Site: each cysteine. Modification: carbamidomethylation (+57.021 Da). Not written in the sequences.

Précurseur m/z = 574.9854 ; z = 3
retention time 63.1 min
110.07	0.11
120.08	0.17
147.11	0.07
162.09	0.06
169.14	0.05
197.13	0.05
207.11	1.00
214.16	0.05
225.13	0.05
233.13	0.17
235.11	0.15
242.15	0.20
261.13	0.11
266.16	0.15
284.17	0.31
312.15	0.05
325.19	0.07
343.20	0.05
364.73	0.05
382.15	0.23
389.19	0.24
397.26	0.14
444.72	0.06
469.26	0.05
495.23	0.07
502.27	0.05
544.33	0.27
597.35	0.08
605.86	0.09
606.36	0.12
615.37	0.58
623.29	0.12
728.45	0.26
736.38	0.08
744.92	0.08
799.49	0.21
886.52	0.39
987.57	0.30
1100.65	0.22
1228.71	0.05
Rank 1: SFM[Oxidation]LQLTSAIAFLHK - almost certain, 99%
Formula: C80H127N19O21S; Precursor mass error: +9.8 ppm; Bond coverage: 13 of 14; Source protein: Serine/threonine-protein kinase 35 (STK35, Q8TDR2); Protein positions: 339-353; Species: Homo sapiens; Stretches of unproven order: S1-F2
Peak labels: 110.07 imm H, 120.08 imm F, 147.11 y1, 207.11 a2, 214.16 internal-LQ-CO, 233.13 internal-M[Oxidation]L-CO, 235.11 b2, 242.15 internal-LQ, 261.13 internal-M[Oxidation]L, 266.16 y2-H2O, 284.17 y2, 325.19 internal-QLT-H2O, 343.20 internal-QLT, 364.73 y6^2+, 382.15 b3, 389.19 internal-M[Oxidation]LQ, 397.26 y3, 469.26 internal-AFLH, 495.23 b4, 502.27 internal-M[Oxidation]LQL, 544.33 y4, 605.86 y11-H2O^2+, 606.36 y11-H2O^2+ iso1, 615.37 y5, 623.29 b5, 728.45 y6, 736.38 b6, 744.92 y13^2+, 799.49 y7, 886.52 y8, 987.57 y9, 1100.65 y10, 1228.71 y11

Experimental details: Source species: Homo sapiens. Enzymatic digestion was performed using trypsin. The peptide ions were fragmented by HCD.